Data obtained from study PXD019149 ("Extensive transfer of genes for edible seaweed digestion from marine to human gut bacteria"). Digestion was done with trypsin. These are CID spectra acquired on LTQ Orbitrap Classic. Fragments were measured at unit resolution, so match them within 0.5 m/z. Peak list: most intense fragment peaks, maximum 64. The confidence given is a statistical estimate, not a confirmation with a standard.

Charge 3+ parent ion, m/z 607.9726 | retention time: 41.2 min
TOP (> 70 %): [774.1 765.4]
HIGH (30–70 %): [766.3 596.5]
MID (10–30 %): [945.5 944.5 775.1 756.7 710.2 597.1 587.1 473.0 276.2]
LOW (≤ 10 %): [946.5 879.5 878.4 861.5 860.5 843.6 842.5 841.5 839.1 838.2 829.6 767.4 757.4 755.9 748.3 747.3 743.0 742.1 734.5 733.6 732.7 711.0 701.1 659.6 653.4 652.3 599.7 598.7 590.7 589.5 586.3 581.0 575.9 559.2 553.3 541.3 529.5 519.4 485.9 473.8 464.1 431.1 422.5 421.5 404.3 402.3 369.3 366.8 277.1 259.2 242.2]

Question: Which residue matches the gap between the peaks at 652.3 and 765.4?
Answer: Peak-to-peak difference 113.1; matches leucine or isoleucine (L/I), residue mass 113.1.

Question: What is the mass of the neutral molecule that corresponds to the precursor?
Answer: From (m/z − 1.00728) × 3 we get 1820.896 Da.

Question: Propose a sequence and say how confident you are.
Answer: {"FQQTM[+15.9949]ILPDNVDKEK": "confident, 99%"}

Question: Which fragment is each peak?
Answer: 276.2 (y2 or b2); 473.0 (y8^2+); 652.3 (b5); 653.4 (b5 isotope); 659.6 (y11^2+); 710.2 (y12^2+ or b12^2+); 748.3 (b6-NH3); 765.4 (b6); 766.3 (b6 isotope); 774.1 (y13^2+ or b13^2+); 878.4 (b7); 879.5 (b7 isotope); 944.5 (y8); 945.5 (y8 isotope)

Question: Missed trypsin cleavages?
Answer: The number of missed sites is 1: after K13.

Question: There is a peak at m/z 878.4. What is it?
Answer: It is b7 at m/z 878.4: the first 7 residues (FQQTMIL), charge 1+.